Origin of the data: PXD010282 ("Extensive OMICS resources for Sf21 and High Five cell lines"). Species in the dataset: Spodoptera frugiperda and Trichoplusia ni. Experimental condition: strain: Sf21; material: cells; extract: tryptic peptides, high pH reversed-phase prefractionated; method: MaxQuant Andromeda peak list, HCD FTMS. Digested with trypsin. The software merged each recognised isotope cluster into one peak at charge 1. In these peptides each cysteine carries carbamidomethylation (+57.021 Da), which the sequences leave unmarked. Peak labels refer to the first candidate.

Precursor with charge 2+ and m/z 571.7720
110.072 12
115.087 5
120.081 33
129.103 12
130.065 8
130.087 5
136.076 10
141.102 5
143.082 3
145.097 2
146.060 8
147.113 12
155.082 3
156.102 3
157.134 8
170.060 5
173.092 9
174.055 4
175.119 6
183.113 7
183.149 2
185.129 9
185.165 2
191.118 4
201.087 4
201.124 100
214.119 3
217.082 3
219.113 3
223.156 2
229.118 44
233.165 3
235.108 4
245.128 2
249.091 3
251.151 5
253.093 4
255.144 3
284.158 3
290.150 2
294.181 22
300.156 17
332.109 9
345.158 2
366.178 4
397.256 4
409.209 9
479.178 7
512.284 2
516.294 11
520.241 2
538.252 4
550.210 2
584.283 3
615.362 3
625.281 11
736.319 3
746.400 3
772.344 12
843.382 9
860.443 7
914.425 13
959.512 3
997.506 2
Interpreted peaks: y1 (147.113), y2 (294.181), y3 (409.209), y4 (538.252), y5 (625.281), y6 (772.344), y7 (843.382), y8 (914.425), b2 (229.118), b3 (300.156), y1-H2O (129.103), y1-NH3 (130.087), y4-H2O (520.241), a2 (201.124), int. AA-CO (115.087), int. AA (143.082), int. LA-CO (157.134), int. LA (185.129), int. AF-CO (191.118), int. SE (217.082), int. AF (219.113), int. FS (235.108), int. AAF (290.150), int. SED (332.109), int. FSED (479.178), immonium F (120.081)
Interpretation: DLAAFSEDFK [secure, 99%]
Chemical formula: C52H75N11O18 | Calculated monoisotopic mass: 1141.5292 Da | Share of listed intensity explained: 68% | Bond coverage: 8 of 9 | Residues whose order the peaks leave open: D1-L2